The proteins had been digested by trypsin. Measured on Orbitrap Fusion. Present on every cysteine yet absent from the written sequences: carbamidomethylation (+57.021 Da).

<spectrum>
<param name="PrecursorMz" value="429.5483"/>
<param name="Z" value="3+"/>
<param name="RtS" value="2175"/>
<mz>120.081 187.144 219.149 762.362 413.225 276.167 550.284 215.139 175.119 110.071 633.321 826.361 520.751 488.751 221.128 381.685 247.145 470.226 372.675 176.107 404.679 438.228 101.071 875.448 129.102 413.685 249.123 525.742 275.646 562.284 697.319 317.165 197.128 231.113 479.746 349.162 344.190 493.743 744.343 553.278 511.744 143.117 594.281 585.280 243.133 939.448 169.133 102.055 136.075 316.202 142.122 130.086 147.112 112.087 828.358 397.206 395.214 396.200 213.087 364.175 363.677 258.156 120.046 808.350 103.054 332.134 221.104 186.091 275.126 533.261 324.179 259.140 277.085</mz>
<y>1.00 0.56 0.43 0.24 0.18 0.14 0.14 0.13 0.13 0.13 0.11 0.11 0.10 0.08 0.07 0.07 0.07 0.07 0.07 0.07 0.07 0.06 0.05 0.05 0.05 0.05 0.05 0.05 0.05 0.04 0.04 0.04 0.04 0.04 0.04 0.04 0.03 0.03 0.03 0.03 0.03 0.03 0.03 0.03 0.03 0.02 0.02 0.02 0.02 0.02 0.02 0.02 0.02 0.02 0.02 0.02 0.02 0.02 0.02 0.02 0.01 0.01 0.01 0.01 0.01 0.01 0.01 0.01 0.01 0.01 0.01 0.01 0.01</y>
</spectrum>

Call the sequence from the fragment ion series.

A neutral mass of 1285.623 Da follows from the precursor at m/z 429.5483 with charge 3+.

y-ion series, C-terminus onward, starting at 19.018 (water plus a proton):
y1 175.119: +156.101 = R
y2 276.167: +101.048 = T
y3 413.225: +137.058 = H
y4 550.284: +137.059 = H
y5 697.319: +147.035 = M(+15.99)
y6 826.361: +129.042 = E
y7 939.448: +113.087 = L/I
Remainder from the last y ion to MH+: 347.18 = an unread stretch

These singly charged ions give only part of the sequence: <347.18>LEM(+15.99)HHTR. Leu and Ile weigh the same, so both are written L.

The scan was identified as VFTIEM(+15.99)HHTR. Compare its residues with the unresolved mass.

Gap 347.18 -> VFT (347.185)
The peptide's calculated mass is 1285.624 Da.

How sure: 99%
Identified fragments: {"102.055": "E immonium", "110.071": "H immonium", "112.087": "R-NH3 immonium", "120.081": "F immonium", "175.119": "y1", "187.144": "internal TI-CO", "197.128": "internal TI-H2O", "215.139": "internal TI", "219.149": "a2", "221.128": "internal FT-CO", "231.113": "internal FT-H2O", "243.133": "internal IE", "247.145": "b2", "249.123": "internal FT", "258.156": "y2-H2O", "259.140": "y2-NH3", "275.126": "internal HH", "275.646": "y4 2+", "276.167": "y2", "277.085": "internal EM(+15.99)", "317.165": "y5-CH4SO 2+", "349.162": "y5 2+", "381.685": "y6-CH4SO 2+", "395.214": "y3-H2O", "396.200": "y3-NH3", "404.679": "y6-H2O 2+", "413.225": "y3", "413.685": "y6 2+", "438.228": "y7-CH4SO 2+", "470.226": "y7 2+", "488.751": "y8-CH4SO 2+", "511.744": "y8-H2O 2+", "520.751": "y8 2+", "533.261": "y4-NH3", "550.284": "y4", "562.284": "y9-CH4SO 2+", "585.280": "y9-H2O 2+", "594.281": "y9 2+", "633.321": "y5-CH4SO", "697.319": "y5", "762.362": "y6-CH4SO", "808.350": "y6-H2O", "826.361": "y6", "875.448": "y7-CH4SO", "939.448": "y7"}